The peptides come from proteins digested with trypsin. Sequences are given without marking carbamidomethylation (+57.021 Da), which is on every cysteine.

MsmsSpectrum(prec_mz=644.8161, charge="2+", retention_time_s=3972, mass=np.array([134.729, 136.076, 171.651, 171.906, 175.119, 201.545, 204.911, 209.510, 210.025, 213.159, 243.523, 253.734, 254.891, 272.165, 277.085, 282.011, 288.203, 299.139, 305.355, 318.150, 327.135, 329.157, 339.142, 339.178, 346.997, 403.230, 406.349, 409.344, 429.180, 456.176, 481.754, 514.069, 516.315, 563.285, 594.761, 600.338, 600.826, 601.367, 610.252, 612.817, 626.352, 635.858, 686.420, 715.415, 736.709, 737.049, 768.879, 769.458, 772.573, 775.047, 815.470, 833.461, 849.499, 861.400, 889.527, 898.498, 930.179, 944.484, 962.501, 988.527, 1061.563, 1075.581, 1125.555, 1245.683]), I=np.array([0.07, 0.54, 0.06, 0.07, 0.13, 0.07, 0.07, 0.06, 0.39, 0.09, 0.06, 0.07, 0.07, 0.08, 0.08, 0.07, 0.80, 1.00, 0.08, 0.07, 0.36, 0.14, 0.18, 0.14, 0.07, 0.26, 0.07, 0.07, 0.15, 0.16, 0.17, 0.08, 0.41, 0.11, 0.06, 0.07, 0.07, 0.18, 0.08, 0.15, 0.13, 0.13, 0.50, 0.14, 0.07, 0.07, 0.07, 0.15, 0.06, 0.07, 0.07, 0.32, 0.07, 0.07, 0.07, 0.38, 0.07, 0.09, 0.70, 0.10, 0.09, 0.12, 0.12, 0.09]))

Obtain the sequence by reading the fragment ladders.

The precursor m/z of 644.8161 at charge 2+ translates to a neutral mass of 1287.618 Da.

Series: y; read from: C-terminus; start: water plus a proton (19.018):
y1 175.119: +156.101 = R
y2 288.203: +113.084 = L/I
y3 403.230: +115.027 = D
y4 516.315: +113.085 = L/I
y6 686.420: +170.105 = a mass that would fit A + V, or G + L/I
y7 833.461: +147.041 = M(+15.99)
y8 962.501: +129.040 = E
y9 1125.555: +163.054 = Y
MH+ exceeds the last y ion by 163.07, corresponding to Y

Reading from the N-terminal end, the b series starts at a proton (1.007):
b2 327.135: +326.128 = a gap consistent with Y + Y
b3 456.176: +129.041 = E

Reading, N- to C-terminus: YYEM[+15.9949][170.105 Da]LDLR (unresolved stretches are given as masses). I and L are not distinguished.

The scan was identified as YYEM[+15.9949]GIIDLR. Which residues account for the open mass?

170.105 Da is GI, whose residues add up to 170.106.
The peptide's calculated mass is 1287.617 Da.

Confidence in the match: 0.99
Annotation: 175.119 -> y1 +R, 288.203 -> y2 +L, 403.230 -> y3 +D, 516.315 -> y4 +I, 686.420 -> y6 +GI, 833.461 -> y7 +M[+15.9949], 962.501 -> y8 +E, 481.754 -> y8++, 1125.555 -> y9 +Y, 563.285 -> y9++, 327.135 -> b2 +YY, 456.176 -> b3 +E, 769.458 -> y7-CH4SO, 898.498 -> y8-CH4SO, 944.484 -> y8-H2O, 1061.563 -> y9-CH4SO, 299.139 -> a2, 612.817 -> prec-CH4SO++, 277.085 -> internal EM[+15.9949], 318.150 -> internal M[+15.9949]GI, 136.076 -> Y immonium